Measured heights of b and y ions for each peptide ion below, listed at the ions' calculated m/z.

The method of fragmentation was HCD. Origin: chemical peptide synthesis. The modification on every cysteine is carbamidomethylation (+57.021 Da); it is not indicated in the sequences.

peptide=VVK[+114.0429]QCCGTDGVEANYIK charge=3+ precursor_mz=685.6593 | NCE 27
```
147.1128 [11] "y1"
199.1441 [38] "b2"
260.1969 [10] "y2"
365.1892 [2] "b5++"
418.7292 [2] "y7++"
423.2602 [9] "y3"
441.2820 [17] "b3"
445.2046 [2] "b6++"
473.7153 [1] "b7++"
524.2391 [3] "b8++"
537.3031 [13] "y4"
555.2773 [1] "y10++"
569.3406 [6] "b4"
581.7526 [6] "b9++"
608.3402 [31] "y5"
610.2634 [5] "b10++"
659.7975 [2] "b11++"
663.8033 [4] "y12++"
724.3188 [2] "b12++"
729.3712 [5] "b5"
737.3828 [87] "y6"
743.8187 [8] "y13++"
807.8480 [6] "y14++"
816.8589 [1] "b14++"
836.4512 [16] "y7"
889.4019 [5] "b6"
893.4727 [54] "y8"
898.3906 [3] "b15++"
928.9169 [100] "y15++"
978.4511 [13] "y16++"
1008.4996 [51] "y9"
1047.4711 [2] "b8"
1109.5474 [13] "y10"
1162.4979 [2] "b9"
1166.5688 [20] "y11"
1219.5194 [5] "b10"
1326.5995 [6] "y12"
1486.6301 [9] "y13"
1614.6887 [2] "y14"
```

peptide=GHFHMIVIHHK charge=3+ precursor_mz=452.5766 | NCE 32
```
147.1128 [29] "y1"
195.0876 [69] "b2"
211.1190 [1] "y3++"
240.1111 [16] "b4++"
267.6610 [4] "y4++"
284.1717 [77] "y2"
305.6314 [25] "b5++"
317.1952 [3] "y5++"
342.1561 [50] "b3"
362.1734 [19] "b6++"
373.7372 [3] "y6++"
411.7076 [8] "b7++"
421.2306 [50] "y3"
439.2575 [2] "y7++"
479.2150 [100] "b4"
507.7869 [9] "y8++"
536.7791 [2] "b9++"
581.3211 [6] "y9++"
605.3085 [1] "b10++"
610.2555 [66] "b5"
633.3831 [58] "y5"
723.3395 [24] "b6"
746.4672 [23] "y6"
822.4080 [20] "b7"
877.5076 [12] "y7"
935.4920 [12] "b8"
1072.5509 [2] "b9"
```

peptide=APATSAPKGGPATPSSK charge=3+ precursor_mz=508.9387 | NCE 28
```
147.1128 [6] "y1"
169.0972 [29] "b2"
234.1448 [3] "y2"
240.1343 [9] "b3"
341.1819 [6] "b4"
344.1872 [4] "y7++"
418.2296 [13] "y4"
428.2140 [6] "b5"
465.2562 [3] "y10++"
499.2511 [6] "b6"
513.7825 [33] "y11++"
519.2773 [3] "y5"
549.3011 [16] "y12++"
590.3144 [3] "y6"
592.8171 [34] "y13++"
643.3409 [59] "y14++"
678.8595 [100] "y15++"
687.3672 [6] "y7"
727.3859 [23] "y16++"
801.4101 [13] "y9"
1026.5579 [9] "y11"
```

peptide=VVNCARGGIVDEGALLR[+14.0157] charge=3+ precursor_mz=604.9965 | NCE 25
```
189.1346 [2] "y1"
199.1441 [14] "b2"
302.2187 [2] "y2"
313.1870 [2] "b3"
394.2191 [2] "y7++"
407.7031 [1] "b8++"
415.3027 [4] "y3"
443.7533 [2] "y8++"
464.2451 [6] "b9++"
486.3398 [3] "y4"
513.7793 [2] "b10++"
543.3613 [15] "y5"
571.2928 [4] "b11++"
635.3673 [2] "y12++"
670.8859 [6] "y13++"
672.4039 [9] "y6"
700.3559 [1] "b6"
750.9012 [12] "y14++"
787.4308 [20] "y7"
807.9227 [100] "y15++"
814.3988 [4] "b8"
857.4568 [13] "y16++"
886.4993 [5] "y8"
927.4829 [13] "b9"
1026.5513 [3] "b10"
1141.5782 [1] "b11"
```

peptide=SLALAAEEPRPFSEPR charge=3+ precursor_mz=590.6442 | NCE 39
```
175.1190 [17] "y1"
201.1234 [53] "b2"
272.1717 [100] "y2"
366.6874 [1] "y6++"
488.2463 [2] "y4"
493.2643 [35] "y8++"
557.7856 [6] "y9++"
622.3069 [4] "y10++"
635.3148 [1] "y5"
657.8255 [15] "y11++"
693.3441 [30] "y12++"
732.3675 [15] "y6"
749.8804 [15] "b14++"
785.4039 [30] "b8"
985.5214 [1] "y8"
```

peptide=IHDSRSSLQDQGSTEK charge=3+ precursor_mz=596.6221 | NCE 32
```
147.1128 [12] "y1"
251.1503 [26] "b2"
276.1554 [4] "y2"
366.1772 [4] "b3"
377.2031 [3] "y3"
392.1908 [6] "b7++"
448.7329 [3] "b8++"
464.2351 [3] "y4"
512.7621 [4] "b9++"
521.2566 [8] "y5"
570.2756 [6] "b10++"
634.3049 [3] "b11++"
649.3151 [10] "y6"
662.8157 [4] "b12++"
706.3317 [3] "b13++"
711.8446 [28] "y13++"
764.3421 [10] "y7"
769.3581 [100] "y14++"
783.3744 [4] "b7"
837.8875 [22] "y15++"
892.4007 [4] "y8"
896.4584 [3] "b8"
```

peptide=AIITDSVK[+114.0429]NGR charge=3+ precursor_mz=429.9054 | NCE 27
```
175.1190 [7] "y1"
185.1284 [55] "b2"
232.1404 [12] "y2"
294.6642 [7] "y4++"
298.2125 [5] "b3"
344.1985 [9] "y5++"
346.1833 [46] "y3"
387.7145 [21] "y6++"
445.2279 [23] "y7++"
495.7518 [63] "y8++"
552.2938 [52] "y9++"
588.3212 [79] "y4"
687.3896 [21] "y5"
774.4217 [58] "y6"
889.4486 [100] "y7"
990.4963 [55] "y8"
```

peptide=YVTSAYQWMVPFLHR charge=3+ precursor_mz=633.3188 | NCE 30
```
175.1190 [8] "y1"
263.1390 [23] "b2"
312.1779 [6] "y2"
335.1952 [14] "y5++"
364.1867 [3] "b3"
384.7294 [2] "y6++"
425.2619 [6] "y3"
522.2559 [2] "b5"
543.2893 [1] "y8++"
572.3303 [5] "y4"
607.3186 [2] "y9++"
669.3831 [100] "y5"
688.8502 [2] "y10++"
724.3688 [2] "y11++"
767.8848 [4] "y12++"
768.4515 [26] "y6"
813.3777 [4] "b7"
818.4086 [12] "y13++"
899.4920 [26] "y7"
999.4570 [3] "b8"
1085.5713 [26] "y8"
1130.4976 [2] "b9"
1213.6299 [8] "y9"
1376.6932 [2] "y10"
```

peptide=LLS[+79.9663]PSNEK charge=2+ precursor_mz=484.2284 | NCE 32
```
147.1128 [12] "y1"
227.1754 [30] "b2"
276.1554 [4] "y2"
287.6452 [5] "y5++"
390.1983 [19] "y3"
394.1738 [16] "b3"
427.6864 [6] "y7++"
477.2303 [23] "y4"
574.2831 [100] "y5"
741.2815 [35] "y6"
854.3655 [9] "y7"
```

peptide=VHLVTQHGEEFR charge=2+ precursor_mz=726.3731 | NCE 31
```
175.1190 [6] "y1"
237.1346 [100] "b2"
322.1874 [19] "y2"
350.2187 [77] "b3"
387.6801 [2] "y6++"
449.2871 [10] "b4"
451.2299 [6] "y3"
502.2332 [5] "y8++"
550.3348 [3] "b5"
551.7675 [5] "y9++"
580.2725 [2] "y4"
608.3094 [20] "y10++"
637.2940 [19] "y5"
676.8389 [43] "y11++"
678.3933 [3] "b6"
774.3529 [25] "y6"
815.4523 [2] "b7"
902.4115 [17] "y7"
1001.5163 [2] "b9"
1003.4592 [67] "y8"
1102.5276 [72] "y9"
1130.5588 [4] "b10"
1215.6117 [77] "y10"
```

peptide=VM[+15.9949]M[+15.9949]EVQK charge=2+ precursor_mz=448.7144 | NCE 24
```
147.1128 [43] "y1"
247.1111 [32] "b2"
275.1714 [15] "y2"
374.2398 [12] "y3"
394.1465 [7] "b3"
399.1802 [67] "y6++"
503.2824 [17] "y4"
523.1891 [19] "b4"
622.2575 [23] "b5"
650.3178 [100] "y5"
750.3161 [7] "b6"
797.3532 [60] "y6"
```

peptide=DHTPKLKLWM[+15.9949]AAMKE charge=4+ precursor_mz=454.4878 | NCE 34
```
127.0502 [1] "b2++"
148.0604 [100] "y1"
239.6201 [3] "y4++"
253.0931 [95] "b2"
276.1554 [56] "y2"
290.1479 [6] "b5++"
346.6899 [6] "b6++"
348.6564 [2] "y6++"
354.1408 [56] "b3"
373.8818 [12] "b9+++"
407.1959 [28] "y3"
410.7374 [5] "b7++"
422.8936 [6] "b10+++"
446.5727 [9] "b11+++"
467.2794 [6] "b8++"
470.2517 [3] "b12+++"
478.2330 [28] "y4"
487.9367 [4] "y12+++"
521.6193 [3] "y13+++"
549.2701 [32] "y5"
556.6302 [2] "b14+++"
560.3191 [8] "b9++"
562.2856 [8] "y9++"
618.8276 [6] "y10++"
633.8368 [5] "b10++"
669.3553 [5] "b11++"
682.8751 [3] "y11++"
692.3726 [4] "b6"
696.3055 [5] "y6"
704.8739 [4] "b12++"
995.4689 [2] "y8"
```